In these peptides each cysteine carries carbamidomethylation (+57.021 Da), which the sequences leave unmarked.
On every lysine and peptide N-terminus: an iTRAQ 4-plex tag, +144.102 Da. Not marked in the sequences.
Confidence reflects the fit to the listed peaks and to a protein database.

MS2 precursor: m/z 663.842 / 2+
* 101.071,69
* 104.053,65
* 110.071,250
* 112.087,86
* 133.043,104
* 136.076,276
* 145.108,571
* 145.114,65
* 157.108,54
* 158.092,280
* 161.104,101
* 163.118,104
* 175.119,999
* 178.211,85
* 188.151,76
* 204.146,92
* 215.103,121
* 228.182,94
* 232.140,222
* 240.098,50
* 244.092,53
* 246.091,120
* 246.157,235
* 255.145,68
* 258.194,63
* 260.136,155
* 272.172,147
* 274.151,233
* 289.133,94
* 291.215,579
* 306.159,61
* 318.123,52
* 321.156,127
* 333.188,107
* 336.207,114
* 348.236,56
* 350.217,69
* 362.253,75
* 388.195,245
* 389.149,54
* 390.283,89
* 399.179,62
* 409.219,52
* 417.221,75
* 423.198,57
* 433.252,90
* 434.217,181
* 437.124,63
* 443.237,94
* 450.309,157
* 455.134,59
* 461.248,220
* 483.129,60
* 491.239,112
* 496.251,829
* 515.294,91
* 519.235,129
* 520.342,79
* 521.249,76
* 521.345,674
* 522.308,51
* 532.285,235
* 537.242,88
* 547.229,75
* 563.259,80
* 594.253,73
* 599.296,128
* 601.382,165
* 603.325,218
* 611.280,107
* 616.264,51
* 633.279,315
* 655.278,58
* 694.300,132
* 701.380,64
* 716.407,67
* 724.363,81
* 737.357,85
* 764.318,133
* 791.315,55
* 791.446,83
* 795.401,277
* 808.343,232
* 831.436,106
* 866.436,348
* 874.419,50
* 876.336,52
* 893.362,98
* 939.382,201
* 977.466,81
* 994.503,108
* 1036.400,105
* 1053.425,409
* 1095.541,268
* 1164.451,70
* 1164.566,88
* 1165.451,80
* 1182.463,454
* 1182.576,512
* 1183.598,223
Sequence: STQAALDSAYR
Assignment confidence: confident, 99%
Modifications: only the fixed ones | Explained intensity: 39% | Backbone bonds with an ion: 9 of 10 | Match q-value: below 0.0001 | Protein: TATA element modulatory factor (Tmf1, B9EKI3) | Species: Mus musculus | Measured neutral mass: 1325.669 Da | Residues whose order the peaks leave open: A9-Y10
Interpreted peaks:
ion	m/z
y1	175.119
y3	409.219
y4	496.251
y5	611.280
y6	724.363
y7	795.401
y8	866.436
y9	994.503
y10	1095.541
b1	232.140
b2	333.188
b3	461.248
b4	532.285
b5	603.325
b6	716.407
b7	831.436
y1-H2O	157.108
y1-NH3	158.092
y2-NH3	321.156
y5-NH3	594.253
y9-NH3	977.466
b3-H2O	443.237
a1	204.146
a3	433.252
imm Q	101.071
imm R-NH3	112.087
imm Y	136.076
intact tag	145.108

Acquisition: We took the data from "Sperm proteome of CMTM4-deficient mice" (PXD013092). Organism of origin: Mus musculus. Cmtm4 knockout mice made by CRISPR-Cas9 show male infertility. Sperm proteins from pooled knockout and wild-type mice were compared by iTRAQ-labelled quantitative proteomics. Pooled sperm proteins reduced with DTT, alkylated with iodoacetamide, trypsin digested overnight, iTRAQ labelled; analysed on a Q Exactive. Recorded for this sample: material: sperm; itraq mix: Cmtm4 knockout and wild type. For digestion, trypsin was used. Source instrument: Q Exactive.